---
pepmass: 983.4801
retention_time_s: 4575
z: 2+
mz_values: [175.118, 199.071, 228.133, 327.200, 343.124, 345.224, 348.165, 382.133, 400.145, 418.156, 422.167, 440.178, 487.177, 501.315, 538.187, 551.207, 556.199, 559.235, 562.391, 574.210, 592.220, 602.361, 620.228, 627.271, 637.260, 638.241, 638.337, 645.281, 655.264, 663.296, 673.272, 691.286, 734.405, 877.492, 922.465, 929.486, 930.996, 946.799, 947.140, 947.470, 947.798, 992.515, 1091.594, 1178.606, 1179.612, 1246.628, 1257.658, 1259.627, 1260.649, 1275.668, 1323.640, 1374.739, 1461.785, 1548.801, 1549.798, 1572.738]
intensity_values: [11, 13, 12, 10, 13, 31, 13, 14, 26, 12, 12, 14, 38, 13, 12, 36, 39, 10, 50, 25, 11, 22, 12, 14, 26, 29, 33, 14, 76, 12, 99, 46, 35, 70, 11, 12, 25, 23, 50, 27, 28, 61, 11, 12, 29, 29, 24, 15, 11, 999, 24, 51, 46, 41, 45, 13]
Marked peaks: 175.118 (y1) | 327.200 (GVGI internal) | 345.224 (y3) | 400.145 (b5-H2O) | 418.156 (b5) | 487.177 (b6-H2O) | 501.315 (y5) | 574.210 (b7-H2O) | 592.220 (b7) | 602.361 (y6) | 638.337 (y12++) | 663.296 (a8) | 673.272 (b8-H2O) | 691.286 (b8) | 877.492 (y8) | 992.515 (y9) | 1091.594 (y10) | 1178.606 (y11) | 1257.658 (y12-H2O) | 1275.668 (y12) | 1374.739 (y13) | 1548.801 (y15) | 1549.798 (y15 isotope)
Top hit: GSGSQ(deam)SSVPSVDQFTGVGIR
Posterior probability: 99%
Modifications: deamidation on Q5
Elemental formula: C82H132N24O32
Explained intensity: 68%
Bond coverage: 11 of 19
Protein: Structural maintenance of chromosomes protein 3 (SMC3, Q9UQE7)
Protein positions: 1080-1099
Species: Homo sapiens
Observed mass: 1964.946 Da
Residues whose order the peaks leave open: G1-Q5, Q13-F14, G16-V17, G18-I19

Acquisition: Taxon: Homo sapiens. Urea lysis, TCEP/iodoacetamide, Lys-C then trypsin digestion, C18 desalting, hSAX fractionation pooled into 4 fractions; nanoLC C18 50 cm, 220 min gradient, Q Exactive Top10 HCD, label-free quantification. Sample details: strain: NB4; material: cells; medium: RPMI-1640; method: label-free nanoLC-MS/MS, Q Exactive, Top10 HCD. Protease for the digest: trypsin. The peptide ions were fragmented by HCD.